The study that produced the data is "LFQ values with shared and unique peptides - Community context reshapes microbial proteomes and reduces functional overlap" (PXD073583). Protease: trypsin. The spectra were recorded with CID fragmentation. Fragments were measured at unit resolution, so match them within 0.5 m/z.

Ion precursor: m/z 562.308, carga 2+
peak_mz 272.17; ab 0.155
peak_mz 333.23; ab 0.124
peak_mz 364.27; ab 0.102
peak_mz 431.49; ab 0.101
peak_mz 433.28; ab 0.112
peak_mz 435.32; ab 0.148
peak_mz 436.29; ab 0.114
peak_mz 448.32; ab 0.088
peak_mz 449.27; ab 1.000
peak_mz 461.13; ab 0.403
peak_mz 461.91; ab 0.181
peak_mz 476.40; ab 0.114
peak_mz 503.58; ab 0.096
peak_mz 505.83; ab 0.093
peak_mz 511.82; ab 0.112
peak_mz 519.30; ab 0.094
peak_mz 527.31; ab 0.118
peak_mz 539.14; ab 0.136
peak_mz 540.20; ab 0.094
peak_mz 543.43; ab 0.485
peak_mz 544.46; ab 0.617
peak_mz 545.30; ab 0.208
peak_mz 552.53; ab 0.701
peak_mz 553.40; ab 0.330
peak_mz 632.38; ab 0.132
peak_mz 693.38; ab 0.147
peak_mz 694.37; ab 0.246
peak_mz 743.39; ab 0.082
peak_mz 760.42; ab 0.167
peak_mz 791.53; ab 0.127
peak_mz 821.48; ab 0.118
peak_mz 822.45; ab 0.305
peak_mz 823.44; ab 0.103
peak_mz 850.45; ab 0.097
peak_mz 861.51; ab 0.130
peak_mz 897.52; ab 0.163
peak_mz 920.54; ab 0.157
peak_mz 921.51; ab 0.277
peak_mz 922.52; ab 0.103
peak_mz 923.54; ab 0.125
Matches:
1. LIHQLADEGK 0.99
Share of listed intensity explained: 33%
Bond coverage: 8 of 9
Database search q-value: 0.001
Source protein: Putative multiple sugar transport system ATP-binding protein (SAMN02745229_01099, A0A1M5WP58)
Position in protein: 452-461
Residues the ladder does not order: G9-K10
Fragment assignments: y3 (333.23); y4 (448.32); y5 (519.30); y6 (632.38); y7 (760.42); y8 (897.52); y8++ (449.27); y9++ (505.83); b3 (364.27); b7 (791.53); b8 (920.54); b8++ (461.13); y7-NH3 (743.39)